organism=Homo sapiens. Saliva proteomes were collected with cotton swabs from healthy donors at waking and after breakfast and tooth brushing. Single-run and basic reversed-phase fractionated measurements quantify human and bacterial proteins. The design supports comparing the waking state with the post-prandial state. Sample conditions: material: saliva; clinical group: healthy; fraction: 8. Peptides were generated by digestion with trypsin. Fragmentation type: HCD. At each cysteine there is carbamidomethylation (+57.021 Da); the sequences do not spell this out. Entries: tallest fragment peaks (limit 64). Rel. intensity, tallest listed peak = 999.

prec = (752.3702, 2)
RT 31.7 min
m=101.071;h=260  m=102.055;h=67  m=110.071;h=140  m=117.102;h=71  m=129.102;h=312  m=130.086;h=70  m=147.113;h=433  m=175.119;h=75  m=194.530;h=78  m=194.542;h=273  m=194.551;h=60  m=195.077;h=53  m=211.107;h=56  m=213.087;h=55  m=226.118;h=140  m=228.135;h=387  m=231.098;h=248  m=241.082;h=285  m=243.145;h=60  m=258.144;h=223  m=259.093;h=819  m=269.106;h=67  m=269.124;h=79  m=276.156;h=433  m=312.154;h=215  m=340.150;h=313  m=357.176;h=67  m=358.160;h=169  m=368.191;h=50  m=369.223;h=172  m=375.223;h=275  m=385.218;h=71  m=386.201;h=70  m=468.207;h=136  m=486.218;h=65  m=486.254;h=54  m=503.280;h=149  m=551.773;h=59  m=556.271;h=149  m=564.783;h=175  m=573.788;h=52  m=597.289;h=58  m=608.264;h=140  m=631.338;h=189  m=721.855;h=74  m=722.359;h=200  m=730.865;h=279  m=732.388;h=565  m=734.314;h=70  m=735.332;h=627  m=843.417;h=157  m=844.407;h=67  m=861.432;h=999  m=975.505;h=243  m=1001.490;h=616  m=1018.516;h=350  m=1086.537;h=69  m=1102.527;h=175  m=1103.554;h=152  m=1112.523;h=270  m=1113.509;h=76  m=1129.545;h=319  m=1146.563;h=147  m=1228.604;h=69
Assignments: y7 at 861.432, b2 at 259.093, y8-NH3 at 1001.490, y6 at 732.388, y2 at 276.156, y1 at 147.113, int VQ at 228.135, y8 at 1018.516, y9-NH3 at 1129.545, b3-H2O at 340.150, y1-H2O at 129.102, b2-H2O at 241.082, y3 at 375.223, immonium Q at 101.071, a2 at 231.098, y2-H2O at 258.144, y5 at 631.338, y9-H2O++ at 564.783, b3 at 358.160, y7-H2O at 843.417, y4 at 503.280, y9 at 1146.563, b4-H2O at 468.207, int VQR(cit) at 385.218, y1-NH3 at 130.086, a1 at 102.055, int EVQ at 357.176, y7-NH3 at 844.407, b4 at 486.218, y4-NH3 at 486.254, y9++ at 573.788
Candidate peptides:
  EEVQR(cit)ETQQVEK, 99%
Species: Homo sapiens | Stretches of unproven order: none